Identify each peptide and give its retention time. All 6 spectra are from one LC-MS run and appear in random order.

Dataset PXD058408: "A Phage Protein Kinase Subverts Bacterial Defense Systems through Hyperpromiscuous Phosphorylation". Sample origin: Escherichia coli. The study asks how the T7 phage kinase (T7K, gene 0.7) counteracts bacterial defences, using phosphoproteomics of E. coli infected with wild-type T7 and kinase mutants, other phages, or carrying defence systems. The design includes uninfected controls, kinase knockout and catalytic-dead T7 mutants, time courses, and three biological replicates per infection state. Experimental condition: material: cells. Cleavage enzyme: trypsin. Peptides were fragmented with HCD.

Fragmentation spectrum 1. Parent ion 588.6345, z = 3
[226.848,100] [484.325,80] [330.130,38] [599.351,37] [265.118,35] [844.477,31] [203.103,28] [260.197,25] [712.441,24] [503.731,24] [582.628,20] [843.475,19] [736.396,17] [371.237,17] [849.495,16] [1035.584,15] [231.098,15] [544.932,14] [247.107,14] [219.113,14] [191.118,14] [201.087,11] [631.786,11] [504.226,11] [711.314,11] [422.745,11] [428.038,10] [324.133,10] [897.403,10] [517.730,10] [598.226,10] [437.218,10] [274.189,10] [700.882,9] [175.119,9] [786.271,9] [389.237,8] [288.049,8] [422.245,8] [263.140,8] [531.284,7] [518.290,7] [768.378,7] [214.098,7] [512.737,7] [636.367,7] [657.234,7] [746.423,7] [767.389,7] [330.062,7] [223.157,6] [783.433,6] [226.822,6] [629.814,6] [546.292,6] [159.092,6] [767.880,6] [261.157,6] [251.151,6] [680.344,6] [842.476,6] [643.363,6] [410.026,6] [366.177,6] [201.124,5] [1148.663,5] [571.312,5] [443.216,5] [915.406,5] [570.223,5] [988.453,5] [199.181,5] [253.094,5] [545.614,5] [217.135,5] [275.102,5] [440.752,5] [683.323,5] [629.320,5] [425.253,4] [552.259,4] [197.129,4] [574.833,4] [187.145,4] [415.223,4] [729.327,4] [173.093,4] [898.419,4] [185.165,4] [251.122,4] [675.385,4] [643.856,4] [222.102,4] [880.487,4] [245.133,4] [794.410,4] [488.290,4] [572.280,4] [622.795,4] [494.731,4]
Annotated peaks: 484.325 (y4); 599.351 (y5 +D); 712.441 (y6 +I); 849.495 (y7 +H); 425.253 (y7(2+)); 1035.584 (y8 +W); 518.290 (y8(2+)); 1148.663 (y9 +I); 574.833 (y9(2+)); 643.363 (y10(2+) +H); 700.882 (y11(2+) +D); 736.396 (y12(2+) +A); 729.327 (b6); 915.406 (b7 +W); 275.102 (b2-H2O); 598.226 (b5-H2O); 711.314 (b6-H2O); 897.403 (b7-H2O); 517.730 (b8-H2O(2+)); 631.786 (b10-H2O(2+)); 265.118 (a2); 582.628 (precursor-H2O(3+)); 324.133 (int ADH); 366.177 (int DHI); 437.218 (int ADHI); 552.259 (int DHIW); 159.092 (imm W)
Possible sequences:
1. EYADHIWHIDPVRL [0.99]
RT: 94.7 min

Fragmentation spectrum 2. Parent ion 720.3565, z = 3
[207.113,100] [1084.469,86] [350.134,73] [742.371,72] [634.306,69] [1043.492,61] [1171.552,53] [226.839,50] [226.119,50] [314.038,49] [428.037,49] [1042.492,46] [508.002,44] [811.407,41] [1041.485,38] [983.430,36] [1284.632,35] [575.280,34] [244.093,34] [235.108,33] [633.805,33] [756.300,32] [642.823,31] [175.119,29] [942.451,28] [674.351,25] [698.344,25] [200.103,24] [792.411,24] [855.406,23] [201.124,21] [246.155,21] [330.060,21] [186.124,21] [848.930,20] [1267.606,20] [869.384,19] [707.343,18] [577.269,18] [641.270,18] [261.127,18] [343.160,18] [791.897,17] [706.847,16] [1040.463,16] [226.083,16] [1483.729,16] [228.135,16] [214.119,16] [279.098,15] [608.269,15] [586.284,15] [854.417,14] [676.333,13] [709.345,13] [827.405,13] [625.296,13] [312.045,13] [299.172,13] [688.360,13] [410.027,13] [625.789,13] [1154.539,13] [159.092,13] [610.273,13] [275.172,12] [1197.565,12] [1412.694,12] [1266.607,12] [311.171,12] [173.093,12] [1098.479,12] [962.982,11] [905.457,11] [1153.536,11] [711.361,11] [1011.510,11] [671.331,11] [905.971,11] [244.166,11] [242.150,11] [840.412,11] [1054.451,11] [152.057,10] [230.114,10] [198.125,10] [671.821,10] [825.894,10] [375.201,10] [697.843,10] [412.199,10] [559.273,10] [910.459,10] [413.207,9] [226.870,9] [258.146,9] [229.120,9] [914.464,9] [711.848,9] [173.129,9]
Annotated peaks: 175.119 (y1 +R); 246.155 (y2 +A); 375.201 (y3 +E); 575.280 (y5 +AE); 674.351 (y6 +V); 811.407 (y7 +H); 942.451 (y8 +M); 1043.492 (y9 +T); 1171.552 (y10 +Q); 586.284 (y10(2+)); 1284.632 (y11 +I); 642.823 (y11(2+)); 1412.694 (y12 +Q); 706.847 (y12(2+)); 1483.729 (y13 +A); 742.371 (y13(2+)); 791.897 (y14(2+) +V); 848.930 (y15(2+) +N); 905.457 (y16(2+) +L); 962.982 (y17(2+) +D); 235.108 (b2 +AY); 350.134 (b3 +D); 577.269 (b5 +LN); 676.333 (b6 +V); 1153.536 (y10-H2O); 1154.539 (y10-NH3); 1266.607 (y11-H2O); 1267.606 (y11-NH3); 633.805 (y11-H2O(2+)); 634.306 (y11-NH3(2+)); 697.843 (y12-H2O(2+)); 698.344 (y12-NH3(2+)); 840.412 (y15-NH3(2+)); 207.113 (a2); 186.124 (int NV-CO); 200.103 (int AQ); 201.124 (int DL-CO); 214.119 (int NV); 228.135 (int LN); 229.120 (int DL); 230.114 (int QT); 242.150 (int QI); 279.098 (int YD); 299.172 (int VAQ); 343.160 (int DLN); 707.343 (y12(2+) iso1)
Possible sequences:
1. AYDLNVAQIQTMHVAEEAR [0.99]
RT: 85.5 min

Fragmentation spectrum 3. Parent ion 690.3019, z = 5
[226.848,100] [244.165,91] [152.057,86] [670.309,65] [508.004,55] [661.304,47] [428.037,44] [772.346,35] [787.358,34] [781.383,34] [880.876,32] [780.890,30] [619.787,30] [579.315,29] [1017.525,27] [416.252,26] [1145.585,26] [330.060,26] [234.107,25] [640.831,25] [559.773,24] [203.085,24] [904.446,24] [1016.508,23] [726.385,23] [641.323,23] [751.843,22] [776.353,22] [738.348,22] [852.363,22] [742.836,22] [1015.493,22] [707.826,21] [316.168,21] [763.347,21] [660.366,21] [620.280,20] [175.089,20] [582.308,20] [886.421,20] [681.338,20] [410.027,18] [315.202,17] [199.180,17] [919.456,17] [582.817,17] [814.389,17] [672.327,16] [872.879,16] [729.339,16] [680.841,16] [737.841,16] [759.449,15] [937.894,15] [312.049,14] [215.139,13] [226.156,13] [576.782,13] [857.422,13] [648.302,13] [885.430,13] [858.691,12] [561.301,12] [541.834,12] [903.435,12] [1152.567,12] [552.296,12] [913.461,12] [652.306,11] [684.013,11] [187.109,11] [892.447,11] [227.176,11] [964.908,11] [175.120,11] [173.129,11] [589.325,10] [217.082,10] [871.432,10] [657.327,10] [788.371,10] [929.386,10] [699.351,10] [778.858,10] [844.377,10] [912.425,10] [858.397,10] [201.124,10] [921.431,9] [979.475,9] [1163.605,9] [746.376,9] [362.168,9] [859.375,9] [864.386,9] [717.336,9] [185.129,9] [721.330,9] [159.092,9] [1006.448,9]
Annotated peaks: 244.165 (y2 +PK); 315.202 (y3 +A); 416.252 (y4 +T); 579.315 (y5 +Y); 726.385 (y6 +F); 857.422 (y7 +M); 1015.493 (y9 +GT); 1152.567 (y10 +H); 576.782 (y10(2+)); 707.826 (y12(2+) +FD); 772.346 (y13(2+) +E); 852.363 (y14(2+) +C[+57.0215]); 880.876 (y15(2+) +G); 937.894 (y16(2+) +N); 203.085 (b2 +MA); 316.168 (b3 +L); 552.296 (b5 +VH); 814.389 (b7 +FD); 885.430 (b8 +A); 619.787 (b11(2+) +HTD); 670.309 (b12(2+) +T); 751.843 (b13(2+) +Y); 787.358 (b14(2+) +A); 844.377 (b15(2+) +N); 872.879 (b16(2+) +G); 226.156 (y2-H2O); 561.301 (y5-H2O); 763.347 (y13-H2O(2+)); 929.386 (y16-NH3(2+)); 964.908 (y17-NH3(2+)); 661.304 (b12-H2O(2+)); 742.836 (b13-H2O(2+)); 864.386 (b16-NH3(2+)); 175.089 (a2)
Possible sequences:
1. MALVHFDAHTDTYANGC[+57.0215]EFDHGTMFYTAPK [0.99]
RT: 91.3 min

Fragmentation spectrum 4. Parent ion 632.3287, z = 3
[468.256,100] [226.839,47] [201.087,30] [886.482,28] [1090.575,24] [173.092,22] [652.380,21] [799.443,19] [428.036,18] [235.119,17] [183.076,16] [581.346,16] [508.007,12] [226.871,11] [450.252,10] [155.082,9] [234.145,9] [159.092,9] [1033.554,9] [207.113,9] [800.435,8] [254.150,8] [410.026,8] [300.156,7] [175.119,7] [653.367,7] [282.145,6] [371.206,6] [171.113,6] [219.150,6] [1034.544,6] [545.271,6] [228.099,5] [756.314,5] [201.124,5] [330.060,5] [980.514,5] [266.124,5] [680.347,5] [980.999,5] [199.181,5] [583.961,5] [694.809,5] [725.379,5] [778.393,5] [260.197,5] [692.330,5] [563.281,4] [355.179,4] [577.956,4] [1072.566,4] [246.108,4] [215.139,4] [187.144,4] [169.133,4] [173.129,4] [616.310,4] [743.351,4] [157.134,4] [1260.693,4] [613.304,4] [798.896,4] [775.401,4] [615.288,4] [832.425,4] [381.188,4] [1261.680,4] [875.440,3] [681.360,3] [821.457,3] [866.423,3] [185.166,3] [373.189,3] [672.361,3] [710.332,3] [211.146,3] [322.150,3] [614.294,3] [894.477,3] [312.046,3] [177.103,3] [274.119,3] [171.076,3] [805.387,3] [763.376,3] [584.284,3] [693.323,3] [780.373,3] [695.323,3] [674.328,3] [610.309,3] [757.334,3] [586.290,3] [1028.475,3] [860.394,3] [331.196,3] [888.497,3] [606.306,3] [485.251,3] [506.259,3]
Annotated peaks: 234.145 (y2 +SK); 371.206 (y3 +H); 468.256 (y4 +P); 581.346 (y5 +I); 652.380 (y6 +A); 799.443 (y7 +F); 886.482 (y8 +S); 1033.554 (y9 +F); 1090.575 (y10 +G); 1260.693 (y12 +GL); 681.360 (y13(2+) +T); 201.087 (b2 +EA); 300.156 (b3 +V); 692.330 (b7); 177.103 (y3-H2O(2+)); 450.252 (y4-H2O); 1072.566 (y10-H2O); 672.361 (y13-H2O(2+)); 183.076 (b2-H2O); 282.145 (b3-H2O); 173.092 (a2); 171.113 (int AV); 211.146 (int IP); 228.099 (int STG-H2O); 235.119 (int PH); 246.108 (int STG); 322.150 (int PHS)
Possible sequences:
1. EAVFSTGLGFSFAIPHSK [0.99]
RT: 109.2 min

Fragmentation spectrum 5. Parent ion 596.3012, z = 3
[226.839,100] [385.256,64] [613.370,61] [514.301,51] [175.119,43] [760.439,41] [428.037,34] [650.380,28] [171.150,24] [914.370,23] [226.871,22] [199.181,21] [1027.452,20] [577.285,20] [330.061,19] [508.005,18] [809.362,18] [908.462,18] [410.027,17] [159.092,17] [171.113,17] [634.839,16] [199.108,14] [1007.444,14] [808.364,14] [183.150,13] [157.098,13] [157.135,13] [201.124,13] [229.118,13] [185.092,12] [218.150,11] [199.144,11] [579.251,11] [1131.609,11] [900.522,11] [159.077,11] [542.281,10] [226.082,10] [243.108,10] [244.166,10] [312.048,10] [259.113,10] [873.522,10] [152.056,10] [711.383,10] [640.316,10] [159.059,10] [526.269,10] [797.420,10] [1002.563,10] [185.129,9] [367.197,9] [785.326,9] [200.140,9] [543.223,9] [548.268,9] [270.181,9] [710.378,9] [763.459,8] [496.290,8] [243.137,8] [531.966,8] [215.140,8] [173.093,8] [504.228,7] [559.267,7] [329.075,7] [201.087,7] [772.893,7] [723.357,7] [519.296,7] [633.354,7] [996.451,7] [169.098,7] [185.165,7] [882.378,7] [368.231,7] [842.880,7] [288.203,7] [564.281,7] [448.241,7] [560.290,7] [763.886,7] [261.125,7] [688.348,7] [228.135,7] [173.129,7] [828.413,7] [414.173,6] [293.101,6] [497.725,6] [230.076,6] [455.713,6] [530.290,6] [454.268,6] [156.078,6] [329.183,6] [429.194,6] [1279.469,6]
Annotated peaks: 175.119 (y1 +R); 288.203 (y2 +I); 385.256 (y3 +P); 514.301 (y4 +E); 613.370 (y5 +V); 760.439 (y6 +F); 873.522 (y7 +L); 1002.563 (y8 +E); 1131.609 (y9 +E); 634.839 (y10(2+) +H); 772.893 (y12(2+) +EF); 243.108 (b2 +NQ); 785.326 (b6); 914.370 (b7 +E); 1027.452 (b8 +L); 368.231 (y3-NH3); 496.290 (y4-H2O); 763.886 (y12-H2O(2+)); 828.413 (y13-NH3(2+)); 226.082 (b2-NH3); 579.251 (b9-NH3(2+)); 543.223 (int EFHE)
Possible sequences:
1. NQEFHEELFVEPIR [0.99]
RT: 84.8 min

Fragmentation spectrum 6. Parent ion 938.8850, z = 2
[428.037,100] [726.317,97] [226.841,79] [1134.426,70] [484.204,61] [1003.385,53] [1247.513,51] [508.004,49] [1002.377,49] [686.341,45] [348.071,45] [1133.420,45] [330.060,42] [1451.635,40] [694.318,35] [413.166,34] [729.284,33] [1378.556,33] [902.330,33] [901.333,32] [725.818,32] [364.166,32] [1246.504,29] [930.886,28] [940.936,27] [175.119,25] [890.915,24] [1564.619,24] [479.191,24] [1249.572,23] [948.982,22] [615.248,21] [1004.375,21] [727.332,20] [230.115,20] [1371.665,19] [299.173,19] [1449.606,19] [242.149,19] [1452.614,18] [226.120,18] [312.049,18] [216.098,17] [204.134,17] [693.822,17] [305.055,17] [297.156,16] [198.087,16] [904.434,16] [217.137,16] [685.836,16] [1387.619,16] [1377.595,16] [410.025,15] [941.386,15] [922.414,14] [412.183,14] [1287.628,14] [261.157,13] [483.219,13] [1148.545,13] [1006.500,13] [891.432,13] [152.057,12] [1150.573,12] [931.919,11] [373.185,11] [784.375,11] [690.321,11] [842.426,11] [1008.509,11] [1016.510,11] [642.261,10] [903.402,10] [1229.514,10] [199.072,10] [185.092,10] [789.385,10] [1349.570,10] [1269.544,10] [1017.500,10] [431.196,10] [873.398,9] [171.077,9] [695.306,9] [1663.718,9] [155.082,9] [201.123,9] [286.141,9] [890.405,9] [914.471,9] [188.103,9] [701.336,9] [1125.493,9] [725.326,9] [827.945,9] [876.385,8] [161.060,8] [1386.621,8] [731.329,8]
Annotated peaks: 204.134 (y2 +GK); 364.166 (y3 +C[+57.0215]); 479.191 (y4 +D); 642.261 (y5 +Y); 729.284 (y6 +S); 901.333 (y8 +GD); 1002.377 (y9 +T); 1133.420 (y10 +M); 1246.504 (y11 +L); 199.072 (b2 +[-17.0265]-QS); 413.166 (b4 +VD); 484.204 (b5 +A); 615.248 (y11-NH3(2+)); 726.317 (b7-H2O); 171.077 (a2); 286.141 (int VDA); 902.330 (y8 iso1); 1003.385 (y9 iso1)
Possible sequences:
1. [-17.0265]-QSVDAM[+15.9949]LMTGDSYDC[+57.0215]GK [0.90]
RT: 75.5 min